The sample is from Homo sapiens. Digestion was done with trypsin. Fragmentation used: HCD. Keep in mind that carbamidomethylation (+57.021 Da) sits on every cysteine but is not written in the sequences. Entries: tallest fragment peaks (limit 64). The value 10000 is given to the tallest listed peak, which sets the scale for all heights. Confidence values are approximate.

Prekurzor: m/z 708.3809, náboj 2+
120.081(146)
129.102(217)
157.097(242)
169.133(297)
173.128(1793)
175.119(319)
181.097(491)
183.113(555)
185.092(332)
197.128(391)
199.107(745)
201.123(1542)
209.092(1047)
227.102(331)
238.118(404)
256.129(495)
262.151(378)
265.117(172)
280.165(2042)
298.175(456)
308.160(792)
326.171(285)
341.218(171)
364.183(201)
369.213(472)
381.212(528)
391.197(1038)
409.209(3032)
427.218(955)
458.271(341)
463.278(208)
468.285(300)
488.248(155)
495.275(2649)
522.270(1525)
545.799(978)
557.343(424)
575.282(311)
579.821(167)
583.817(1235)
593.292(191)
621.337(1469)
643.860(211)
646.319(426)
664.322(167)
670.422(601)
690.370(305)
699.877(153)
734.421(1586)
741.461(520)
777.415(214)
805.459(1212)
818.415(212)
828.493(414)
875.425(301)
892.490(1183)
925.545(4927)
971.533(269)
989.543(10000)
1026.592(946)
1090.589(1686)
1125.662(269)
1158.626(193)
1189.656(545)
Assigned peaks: 175.119 y1, 262.151 y2, 522.270 y4, 621.337 y5, 734.421 y6, 805.459 y7, 892.490 y8, 989.543 y9, 495.275 y9^2, 1090.589 y10, 545.799 y10^2, 1189.656 y11, 643.860 y12^2, 227.102 b2, 326.171 b3, 427.218 b4, 458.271 y4-CH4SO, 557.343 y5-CH4SO, 670.422 y6-CH4SO, 741.461 y7-CH4SO, 828.493 y8-CH4SO, 925.545 y9-CH4SO, 971.533 y9-H2O, 463.278 y9-CH4SO^2, 1026.592 y10-CH4SO, 1125.662 y11-CH4SO, 209.092 b2-H2O, 308.160 b3-H2O, 409.209 b4-H2O, 593.292 b6-H2O, 777.415 b8-H2O, 199.107 a2, 298.175 a3, 157.097 internal PS-CO, 169.133 internal PV-CO, 173.128 internal VT-CO, 183.113 internal VT-H2O, 185.092 internal PS, 197.128 internal PV, 201.123 internal VT, 238.118 internal PSA-H2O, 256.129 internal PSA, 369.213 internal PSAL, 468.285 internal PSALV
Candidate: EPVTPSALVLM[+15.9949]SR
Confidence: 99%
Elemental formula: C61H106N16O20S | Precursor error: -1.2 ppm | Share of listed intensity explained: 85% | Backbone bonds with an ion: 11 of 12 | Taxon: Homo sapiens | Precursor neutral mass: 1414.747 Da